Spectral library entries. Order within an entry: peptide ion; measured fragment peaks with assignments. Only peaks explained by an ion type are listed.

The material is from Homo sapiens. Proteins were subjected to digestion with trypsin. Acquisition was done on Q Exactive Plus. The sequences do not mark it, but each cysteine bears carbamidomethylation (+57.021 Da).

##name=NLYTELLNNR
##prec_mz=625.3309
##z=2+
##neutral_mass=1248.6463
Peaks
	"136.08","443" (Imm-Y)
	"175.12","135" (y1)
	"200.14","948" (a2)
	"228.13","257" (b2)
	"231.10","42" (internal TE)
	"391.20","156" (b3)
	"403.21","100" (y3)
	"516.29","258" (y4)
	"629.37","386" (y5)
	"758.41","283" (y6)
	"859.46","929" (y7)
	"1022.52","1000" (y8)
Assignment confidence: 0.99